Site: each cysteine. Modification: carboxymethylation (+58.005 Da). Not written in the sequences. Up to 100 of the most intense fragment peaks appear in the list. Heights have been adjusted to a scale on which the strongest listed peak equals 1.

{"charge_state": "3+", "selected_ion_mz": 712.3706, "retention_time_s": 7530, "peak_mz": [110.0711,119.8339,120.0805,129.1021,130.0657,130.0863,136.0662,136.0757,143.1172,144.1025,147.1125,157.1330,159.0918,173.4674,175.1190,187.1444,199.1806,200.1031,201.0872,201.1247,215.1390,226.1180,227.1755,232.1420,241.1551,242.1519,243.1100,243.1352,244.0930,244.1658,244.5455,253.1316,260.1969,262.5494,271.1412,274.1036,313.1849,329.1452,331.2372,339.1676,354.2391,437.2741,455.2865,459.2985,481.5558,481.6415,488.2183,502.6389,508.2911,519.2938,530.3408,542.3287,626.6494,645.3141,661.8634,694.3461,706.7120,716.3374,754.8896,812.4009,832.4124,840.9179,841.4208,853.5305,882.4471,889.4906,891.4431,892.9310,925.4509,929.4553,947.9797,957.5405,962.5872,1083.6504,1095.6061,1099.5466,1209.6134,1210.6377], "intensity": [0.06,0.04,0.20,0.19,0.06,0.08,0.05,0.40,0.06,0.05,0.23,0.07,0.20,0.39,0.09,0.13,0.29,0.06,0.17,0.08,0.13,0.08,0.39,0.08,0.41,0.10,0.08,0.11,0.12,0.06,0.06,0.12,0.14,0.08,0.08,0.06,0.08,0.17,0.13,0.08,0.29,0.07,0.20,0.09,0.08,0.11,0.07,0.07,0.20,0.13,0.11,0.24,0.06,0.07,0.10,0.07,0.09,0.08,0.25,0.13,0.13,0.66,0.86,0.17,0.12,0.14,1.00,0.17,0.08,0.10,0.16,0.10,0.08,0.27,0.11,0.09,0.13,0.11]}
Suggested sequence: [+27.9949]-IVITGDADIDHDQALAQAIK (0.80)
Neutral mass: 2134.090 Da
Fragment ions: 110.0711 H immonium | 129.1021 y1-H2O | 130.0863 y1-NH3 | 147.1125 y1 | 241.1551 b2 | 244.0930 internal GDA | 260.1969 y2 | 271.1412 internal AQA | 274.1036 internal TGD | 313.1849 internal QAL | 331.2372 y3 | 354.2391 b3 | 437.2741 b4-H2O | 455.2865 b4 | 459.2985 y4 | 661.8634 y12++ | 754.8896 y14++ | 812.4009 y15++ | 832.4124 y16-NH3++ | 840.9179 y16++ | 841.4208 y16++ isotope | 882.4471 y17-H2O++ | 891.4431 y17++ | 929.4553 b18-H2O++ | 947.9797 y18++ | 957.5405 y9 | 1209.6134 y11

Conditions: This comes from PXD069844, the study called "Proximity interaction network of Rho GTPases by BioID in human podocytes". Source organism: Homo sapiens. The sample: material: immortalized podocytes, streptavidin pulldown; treatment: BioID bait Rac1; genotype: nucleotide-free mutant. The proteins were cleaved with trypsin. The experiment used Orbitrap Fusion as its mass spectrometer.